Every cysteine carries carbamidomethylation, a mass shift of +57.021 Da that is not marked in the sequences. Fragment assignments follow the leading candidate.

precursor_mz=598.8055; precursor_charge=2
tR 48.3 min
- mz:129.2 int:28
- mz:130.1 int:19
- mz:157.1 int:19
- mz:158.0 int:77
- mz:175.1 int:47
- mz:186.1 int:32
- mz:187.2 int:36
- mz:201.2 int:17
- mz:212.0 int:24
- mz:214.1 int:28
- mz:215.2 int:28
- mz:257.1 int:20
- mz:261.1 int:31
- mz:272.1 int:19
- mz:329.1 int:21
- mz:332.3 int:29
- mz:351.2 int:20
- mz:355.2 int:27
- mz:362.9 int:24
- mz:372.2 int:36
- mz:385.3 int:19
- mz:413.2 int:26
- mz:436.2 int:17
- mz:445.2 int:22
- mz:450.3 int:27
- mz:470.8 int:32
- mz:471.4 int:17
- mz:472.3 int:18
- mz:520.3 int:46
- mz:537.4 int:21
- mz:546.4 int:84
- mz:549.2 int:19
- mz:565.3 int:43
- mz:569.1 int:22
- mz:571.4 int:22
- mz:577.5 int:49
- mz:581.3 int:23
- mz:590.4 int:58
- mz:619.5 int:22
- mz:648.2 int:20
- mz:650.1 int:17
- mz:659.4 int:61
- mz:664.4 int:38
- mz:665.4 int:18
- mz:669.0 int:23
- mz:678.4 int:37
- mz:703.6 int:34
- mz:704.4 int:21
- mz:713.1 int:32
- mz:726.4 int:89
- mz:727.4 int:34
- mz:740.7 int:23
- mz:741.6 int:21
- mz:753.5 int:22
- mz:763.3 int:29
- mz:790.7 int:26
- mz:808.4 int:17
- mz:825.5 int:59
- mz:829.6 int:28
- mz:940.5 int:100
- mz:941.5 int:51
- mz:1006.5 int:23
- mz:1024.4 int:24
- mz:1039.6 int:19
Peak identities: 261.1 y2 | 727.4 y6 | 941.5 y8 | 471.4 y8++ | 678.4 b6 | 129.2 a1 or y1-H2O | 355.2 b3 or y6-H2O++
Match: RVVDHAEENK (prob. 99%)
Elemental formula: C49H81N17O18
Error: +1.6 ppm
Intensity explained: 11%
Bonds covered: 4 of 9
Protein match: Rho GTPase-activating protein 29 (Arhgap29, Q8CGF1)
Position in protein: 829-838
Species: Mus musculus
Precursor neutral mass: 1195.596 Da
Residues the ladder does not order: R1-V2, V3-D4, H5-A6, N9-K10

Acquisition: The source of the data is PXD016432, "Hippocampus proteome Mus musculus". Biological source: Mus musculus. Protein cleavage by trypsin. Spectra from Orbitrap Fusion ETD, fragmentation method HCD. Fragment tolerance: 0.5 m/z.